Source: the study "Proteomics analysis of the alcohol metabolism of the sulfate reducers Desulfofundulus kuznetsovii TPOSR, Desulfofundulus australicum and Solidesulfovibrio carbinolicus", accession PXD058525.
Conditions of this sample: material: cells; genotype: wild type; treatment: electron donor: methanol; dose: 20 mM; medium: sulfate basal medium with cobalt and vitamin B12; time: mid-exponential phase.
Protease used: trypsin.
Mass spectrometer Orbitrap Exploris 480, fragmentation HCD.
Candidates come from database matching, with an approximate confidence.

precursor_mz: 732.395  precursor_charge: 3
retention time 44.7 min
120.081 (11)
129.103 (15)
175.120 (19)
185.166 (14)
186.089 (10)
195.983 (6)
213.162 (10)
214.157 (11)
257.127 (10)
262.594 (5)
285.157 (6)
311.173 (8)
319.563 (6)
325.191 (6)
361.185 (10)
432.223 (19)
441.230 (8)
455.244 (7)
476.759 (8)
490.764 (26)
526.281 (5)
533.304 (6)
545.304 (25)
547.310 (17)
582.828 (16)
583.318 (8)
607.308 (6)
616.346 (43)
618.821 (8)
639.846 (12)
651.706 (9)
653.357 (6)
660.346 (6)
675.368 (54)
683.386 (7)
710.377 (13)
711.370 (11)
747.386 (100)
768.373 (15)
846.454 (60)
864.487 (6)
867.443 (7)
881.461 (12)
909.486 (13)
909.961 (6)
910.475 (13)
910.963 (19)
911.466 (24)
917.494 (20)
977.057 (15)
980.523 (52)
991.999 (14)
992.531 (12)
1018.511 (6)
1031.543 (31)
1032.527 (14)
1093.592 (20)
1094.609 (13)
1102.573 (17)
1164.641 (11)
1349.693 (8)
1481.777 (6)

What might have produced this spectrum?
LVAQRDPEAIANAVMALAADR [99%]

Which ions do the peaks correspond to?
175.120 [y1], 185.166 [a2], 186.089 [int(AN)], 213.162 [b2], 257.127 [int(ANA)], 285.157 [int(NAV)], 361.185 [y3], 432.223 [y4], 455.244 [b8 2+], 490.764 [b9 2+], 545.304 [y5], 547.310 [b10 2+], 582.828 [b11 2+], 616.346 [y6], 639.846 [b12 2+], 675.368 [b13 2+], 683.386 [b6], 747.386 [y7], 846.454 [y8], 909.486 [b8], 917.494 [y9], 980.523 [b9], 991.999 [y19 2+], 1031.543 [y10], 1093.592 [b10], 1102.573 [y11], 1164.641 [b11]

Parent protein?
Colanic acid biosynthesis glycosyltransferase WcaL (C3Y92_00415, A0A4P6HGA9, Solidesulfovibrio carbinolicus), residues 352 to 372.

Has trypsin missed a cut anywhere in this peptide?
1 found, after R5.